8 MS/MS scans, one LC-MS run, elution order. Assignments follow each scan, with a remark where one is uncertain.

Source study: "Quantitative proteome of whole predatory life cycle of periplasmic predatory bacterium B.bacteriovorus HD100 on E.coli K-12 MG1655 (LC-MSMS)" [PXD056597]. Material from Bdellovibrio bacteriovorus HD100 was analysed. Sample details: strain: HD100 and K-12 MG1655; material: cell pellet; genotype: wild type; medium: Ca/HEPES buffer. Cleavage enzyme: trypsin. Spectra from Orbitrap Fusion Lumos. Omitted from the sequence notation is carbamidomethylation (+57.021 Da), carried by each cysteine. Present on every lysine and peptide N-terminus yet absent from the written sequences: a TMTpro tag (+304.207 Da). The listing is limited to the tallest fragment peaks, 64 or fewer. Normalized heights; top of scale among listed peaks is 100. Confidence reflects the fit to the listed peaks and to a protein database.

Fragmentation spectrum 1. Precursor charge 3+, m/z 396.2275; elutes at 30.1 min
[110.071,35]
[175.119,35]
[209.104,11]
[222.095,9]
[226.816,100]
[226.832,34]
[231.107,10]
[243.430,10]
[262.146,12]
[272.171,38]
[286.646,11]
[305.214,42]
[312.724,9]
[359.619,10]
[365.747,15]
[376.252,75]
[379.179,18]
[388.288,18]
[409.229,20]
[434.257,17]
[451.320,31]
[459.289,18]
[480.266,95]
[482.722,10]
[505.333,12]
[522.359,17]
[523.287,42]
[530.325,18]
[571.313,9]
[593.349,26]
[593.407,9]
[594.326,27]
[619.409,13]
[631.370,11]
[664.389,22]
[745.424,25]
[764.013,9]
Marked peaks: 110.071 imm(H); 175.119 y1; 209.104 int(AH); 272.171 y2; 305.214 whole tag; 376.252 b1; 409.229 y3; 459.289 b2-CH4SO; 480.266 y4; 523.287 b2; 530.325 b3-CH4SO; 593.349 y5; 594.326 b3; 664.389 y6
Proposed sequence: AM[Oxidation]AIAHPR
Estimated confidence: uncertain, 50%
Other possibilities: AM[Oxidation]ALAHPR, uncertain, 50%
The I/L forms fit the peaks equally well.

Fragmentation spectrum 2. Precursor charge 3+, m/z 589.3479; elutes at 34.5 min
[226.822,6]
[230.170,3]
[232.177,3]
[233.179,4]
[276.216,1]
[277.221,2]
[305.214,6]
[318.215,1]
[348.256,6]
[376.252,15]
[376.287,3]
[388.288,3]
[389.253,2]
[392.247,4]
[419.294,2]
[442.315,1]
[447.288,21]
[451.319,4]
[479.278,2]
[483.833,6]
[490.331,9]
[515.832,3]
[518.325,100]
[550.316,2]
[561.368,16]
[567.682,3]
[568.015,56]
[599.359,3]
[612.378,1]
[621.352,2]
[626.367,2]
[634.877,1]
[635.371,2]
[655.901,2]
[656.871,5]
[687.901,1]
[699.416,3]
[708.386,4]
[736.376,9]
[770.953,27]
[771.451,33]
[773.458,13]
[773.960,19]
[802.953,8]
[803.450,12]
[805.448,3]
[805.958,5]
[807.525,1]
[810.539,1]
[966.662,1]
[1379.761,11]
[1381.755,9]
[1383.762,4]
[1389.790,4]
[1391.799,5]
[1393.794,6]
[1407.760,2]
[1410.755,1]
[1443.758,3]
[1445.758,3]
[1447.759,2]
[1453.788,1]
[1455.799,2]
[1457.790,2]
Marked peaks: 305.214 whole tag; 392.247 b1; 442.315 y2^2; 451.319 y1; 479.278 b2; 483.833 y3-CH4SO^2; 515.832 y3^2; 550.316 b3; 568.015 parent-CH4SO^3; 621.352 b4; 635.371 y6-H2O^2; 655.901 y7-CH4SO^2; 687.901 y7^2; 708.386 a5; 736.376 b5; 966.662 y3-CH4SO
Proposed sequence: SSAADM[Oxidation]KK
Estimated confidence: probable, 90%
Other possibilities: n/a
Matched intensity: 21%
Bonds covered: 7 of 7
Protein's organism: Bdellovibrio bacteriovorus
Order not fixed by the main ion series: none

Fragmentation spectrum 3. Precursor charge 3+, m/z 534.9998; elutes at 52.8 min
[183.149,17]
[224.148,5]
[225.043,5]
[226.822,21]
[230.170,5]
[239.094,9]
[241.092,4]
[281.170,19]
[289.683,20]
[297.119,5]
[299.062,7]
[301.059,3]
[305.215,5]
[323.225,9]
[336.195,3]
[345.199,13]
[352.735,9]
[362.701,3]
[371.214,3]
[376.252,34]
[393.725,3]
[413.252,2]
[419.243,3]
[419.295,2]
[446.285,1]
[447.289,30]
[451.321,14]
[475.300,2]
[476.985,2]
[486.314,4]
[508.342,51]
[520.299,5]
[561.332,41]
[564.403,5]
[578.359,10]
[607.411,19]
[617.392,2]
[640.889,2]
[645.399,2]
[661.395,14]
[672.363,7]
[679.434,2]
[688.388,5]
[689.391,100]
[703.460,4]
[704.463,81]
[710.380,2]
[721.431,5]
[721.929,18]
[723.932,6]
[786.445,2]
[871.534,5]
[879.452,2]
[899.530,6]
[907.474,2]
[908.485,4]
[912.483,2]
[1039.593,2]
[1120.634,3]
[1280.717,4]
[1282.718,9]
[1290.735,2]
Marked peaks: 305.215 whole tag; 352.735 y4^2; 376.252 b1; 419.295 a2; 447.289 b2; 451.321 y1; 508.342 y2; 561.332 b3; 607.411 y3; 661.395 a4; 672.363 b4-NH3; 689.391 b4; 704.463 y4; 786.445 b5; 871.534 a6; 899.530 b6
Proposed sequence: AANQPIPVGK
Estimated confidence: secure, 99%
Other possibilities: n/a
Matched intensity: 61%
Bonds covered: 9 of 9
Protein's organism: Bdellovibrio bacteriovorus
Order not fixed by the main ion series: none

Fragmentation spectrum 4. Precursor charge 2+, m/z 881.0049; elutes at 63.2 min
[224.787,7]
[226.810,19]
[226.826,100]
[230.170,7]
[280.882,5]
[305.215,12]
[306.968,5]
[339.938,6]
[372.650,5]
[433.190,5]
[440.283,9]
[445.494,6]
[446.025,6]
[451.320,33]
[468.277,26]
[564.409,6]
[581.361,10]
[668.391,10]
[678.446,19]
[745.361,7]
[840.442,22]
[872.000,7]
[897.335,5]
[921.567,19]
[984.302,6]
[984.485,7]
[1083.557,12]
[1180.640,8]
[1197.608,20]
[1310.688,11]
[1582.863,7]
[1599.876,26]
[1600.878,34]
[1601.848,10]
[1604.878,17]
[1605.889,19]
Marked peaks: 305.215 whole tag; 440.283 a1; 451.320 y1; 468.277 b1; 564.409 y2; 581.361 b2; 668.391 b3; 678.446 y3; 840.442 b5; 872.000 parent-H2O^2; 921.567 y6; 1083.557 b8; 1180.640 y9; 1197.608 b9; 1310.688 b10
Proposed sequence: YLSGDSGVNIK
Estimated confidence: secure, 99%
Other possibilities: n/a
Matched intensity: 42%
Bonds covered: 7 of 10
Protein's organism: Bdellovibrio bacteriovorus
Order not fixed by the main ion series: G4-D5, S6-V8

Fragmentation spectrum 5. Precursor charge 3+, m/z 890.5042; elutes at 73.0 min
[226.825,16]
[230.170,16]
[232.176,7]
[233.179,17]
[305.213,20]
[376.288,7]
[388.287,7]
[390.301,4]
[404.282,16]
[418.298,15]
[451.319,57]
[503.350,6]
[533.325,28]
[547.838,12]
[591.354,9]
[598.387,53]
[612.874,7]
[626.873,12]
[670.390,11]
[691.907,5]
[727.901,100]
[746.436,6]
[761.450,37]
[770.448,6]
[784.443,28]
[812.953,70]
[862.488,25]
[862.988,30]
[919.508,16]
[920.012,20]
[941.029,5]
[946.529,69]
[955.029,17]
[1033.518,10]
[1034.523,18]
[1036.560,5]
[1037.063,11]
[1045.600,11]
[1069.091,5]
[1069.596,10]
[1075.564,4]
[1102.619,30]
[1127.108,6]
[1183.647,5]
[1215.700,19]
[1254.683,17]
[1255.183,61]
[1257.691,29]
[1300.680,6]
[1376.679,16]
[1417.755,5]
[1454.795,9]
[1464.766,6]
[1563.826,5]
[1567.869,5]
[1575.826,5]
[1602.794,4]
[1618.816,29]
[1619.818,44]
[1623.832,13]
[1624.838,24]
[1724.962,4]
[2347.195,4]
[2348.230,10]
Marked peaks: 305.213 whole tag; 390.301 a1; 418.298 b1; 451.319 y1; 533.325 b2; 547.838 b4^2; 591.354 b5^2; 598.387 y2; 626.873 b6^2; 670.390 b7^2; 727.901 b8^2; 761.450 y3; 784.443 b9^2; 812.953 b10^2; 862.488 b11^2; 862.988 b11^2 M+1; 919.508 b13^2; 920.012 b13^2 M+1; 946.529 y6; 955.029 b14^2; 1036.560 b15^2; 1037.063 b15^2 M+1; 1045.600 y7; 1069.091 y15^2; 1069.596 y15^2 M+1; 1102.619 y8; 1215.700 y9; 1417.755 y11; 1454.795 b8; 1567.869 b9; 1575.826 y13
Proposed sequence: LDKESASDLGVGGAYFK
Estimated confidence: secure, 99%
Other possibilities: n/a
Matched intensity: 63%
Bonds covered: 14 of 16
Protein's organism: Bdellovibrio bacteriovorus
Order not fixed by the main ion series: K3-E4

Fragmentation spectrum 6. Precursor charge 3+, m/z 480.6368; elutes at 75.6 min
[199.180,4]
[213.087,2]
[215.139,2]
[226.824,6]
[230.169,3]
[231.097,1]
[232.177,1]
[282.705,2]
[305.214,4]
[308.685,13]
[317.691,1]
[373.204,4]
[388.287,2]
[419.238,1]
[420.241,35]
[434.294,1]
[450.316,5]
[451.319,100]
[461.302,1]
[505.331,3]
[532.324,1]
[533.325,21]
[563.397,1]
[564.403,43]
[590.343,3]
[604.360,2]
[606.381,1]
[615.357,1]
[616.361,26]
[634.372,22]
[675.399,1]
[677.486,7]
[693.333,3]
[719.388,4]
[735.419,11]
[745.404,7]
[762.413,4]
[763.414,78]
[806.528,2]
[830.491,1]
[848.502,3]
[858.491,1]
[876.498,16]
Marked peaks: 213.087 int(TE-H2O); 215.139 int(IT); 231.097 int(TE); 282.705 y2^2; 305.214 whole tag; 420.241 b1; 434.294 y1-NH3; 451.319 y1; 505.331 a2; 533.325 b2; 564.403 y2; 606.381 a3; 616.361 b3-H2O; 634.372 b3; 677.486 y3; 735.419 a4; 745.404 b4-H2O; 763.414 b4; 806.528 y4; 848.502 a5; 858.491 b5-H2O; 876.498 b5
Proposed sequence: DITELIK
Estimated confidence: secure, 98%
Other possibilities: n/a
Matched intensity: 86%
Bonds covered: 6 of 6
Protein's organism: Bdellovibrio bacteriovorus
Order not fixed by the main ion series: none

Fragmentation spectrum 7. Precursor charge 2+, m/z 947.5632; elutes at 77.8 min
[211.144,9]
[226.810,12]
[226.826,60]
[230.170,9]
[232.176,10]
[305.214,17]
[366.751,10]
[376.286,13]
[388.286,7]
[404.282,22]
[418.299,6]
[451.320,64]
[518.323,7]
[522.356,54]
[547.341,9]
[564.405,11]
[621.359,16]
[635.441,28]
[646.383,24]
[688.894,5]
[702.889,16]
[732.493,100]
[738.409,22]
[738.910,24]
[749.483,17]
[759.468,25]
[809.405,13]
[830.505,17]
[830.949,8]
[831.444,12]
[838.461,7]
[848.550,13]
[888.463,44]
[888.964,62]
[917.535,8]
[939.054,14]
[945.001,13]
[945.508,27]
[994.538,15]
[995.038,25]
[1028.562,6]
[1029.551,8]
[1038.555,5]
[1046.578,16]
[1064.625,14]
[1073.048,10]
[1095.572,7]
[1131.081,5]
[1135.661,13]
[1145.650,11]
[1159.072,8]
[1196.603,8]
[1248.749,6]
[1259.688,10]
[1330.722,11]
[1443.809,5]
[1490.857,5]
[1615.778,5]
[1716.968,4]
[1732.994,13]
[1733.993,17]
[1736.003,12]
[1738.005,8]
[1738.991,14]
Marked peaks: 305.214 whole tag; 376.286 a1; 404.282 b1; 451.320 y1; 518.323 b2; 564.405 y2; 635.441 y3; 646.383 b3; 749.483 y4; 759.468 b4; 830.505 b5; 848.550 y5; 917.535 b6; 939.054 parent-NH3^2; 1028.562 b7-H2O; 1029.551 b7-NH3; 1046.578 b7; 1064.625 y7; 1135.661 y8; 1145.650 b8; 1248.749 y9; 1259.688 b9; 1330.722 b10; 1443.809 b11; 1490.857 y11
Proposed sequence: VNQLASEVNALK
Estimated confidence: secure, 99%
Other possibilities: n/a
Matched intensity: 35%
Bonds covered: 11 of 11
Protein's organism: Bdellovibrio bacteriovorus
Order not fixed by the main ion series: none

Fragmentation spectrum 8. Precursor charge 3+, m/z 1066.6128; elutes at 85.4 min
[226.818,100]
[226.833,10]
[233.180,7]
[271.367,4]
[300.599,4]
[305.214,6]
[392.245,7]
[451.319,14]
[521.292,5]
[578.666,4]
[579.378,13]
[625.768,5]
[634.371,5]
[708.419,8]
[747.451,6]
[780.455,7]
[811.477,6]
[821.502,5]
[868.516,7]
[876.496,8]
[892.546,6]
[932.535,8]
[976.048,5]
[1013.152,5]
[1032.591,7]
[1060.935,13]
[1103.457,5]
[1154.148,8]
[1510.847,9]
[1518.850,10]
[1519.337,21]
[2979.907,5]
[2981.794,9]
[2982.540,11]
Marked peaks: 305.214 whole tag; 392.245 b1; 451.319 y1; 521.292 b2; 579.378 y2; 634.371 b3; 708.419 y3; 747.451 b4; 811.477 b9^2; 821.502 y4; 876.496 b5; 892.546 y5; 932.535 b11^2; 976.048 b12^2; 1032.591 b13^2; 1060.935 parent-NH3^3
Proposed sequence: SELLEANQKLESLNQALEQK
Estimated confidence: secure, 99%
Other possibilities: n/a
Matched intensity: 34%
Bonds covered: 14 of 19
Protein's organism: Bdellovibrio bacteriovorus
Order not fixed by the main ion series: A6-K9, L10-E11, N14-Q15